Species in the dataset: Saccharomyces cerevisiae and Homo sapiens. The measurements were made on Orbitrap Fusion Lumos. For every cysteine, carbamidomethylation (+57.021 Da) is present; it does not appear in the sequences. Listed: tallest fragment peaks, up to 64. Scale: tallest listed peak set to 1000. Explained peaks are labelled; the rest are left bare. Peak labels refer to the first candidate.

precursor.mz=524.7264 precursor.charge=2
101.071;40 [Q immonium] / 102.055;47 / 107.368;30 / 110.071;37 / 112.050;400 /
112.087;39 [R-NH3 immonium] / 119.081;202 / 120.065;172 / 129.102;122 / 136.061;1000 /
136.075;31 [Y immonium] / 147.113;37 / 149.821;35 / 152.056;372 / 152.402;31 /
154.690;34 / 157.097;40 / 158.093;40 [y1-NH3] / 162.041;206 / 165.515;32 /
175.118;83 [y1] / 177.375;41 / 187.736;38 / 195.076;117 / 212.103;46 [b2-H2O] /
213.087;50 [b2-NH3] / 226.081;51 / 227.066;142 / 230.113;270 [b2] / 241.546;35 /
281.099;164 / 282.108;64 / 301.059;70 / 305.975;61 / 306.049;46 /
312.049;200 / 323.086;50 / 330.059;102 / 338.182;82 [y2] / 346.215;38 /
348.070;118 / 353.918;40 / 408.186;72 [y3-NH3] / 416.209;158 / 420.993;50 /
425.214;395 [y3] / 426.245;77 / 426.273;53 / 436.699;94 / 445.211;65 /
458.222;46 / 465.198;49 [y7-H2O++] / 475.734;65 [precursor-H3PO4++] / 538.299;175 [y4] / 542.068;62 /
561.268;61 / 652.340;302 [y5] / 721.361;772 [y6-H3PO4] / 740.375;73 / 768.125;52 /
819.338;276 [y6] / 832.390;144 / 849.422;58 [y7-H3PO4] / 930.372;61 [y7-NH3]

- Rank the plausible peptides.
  {"TQS(+79.97)NLSYR": 0.99}

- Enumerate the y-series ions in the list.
  y1, y2, y3, y4, y5 and y6.

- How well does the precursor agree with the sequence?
  Expected m/z 524.7266; deviation -0.4 ppm.

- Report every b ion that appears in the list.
  b2.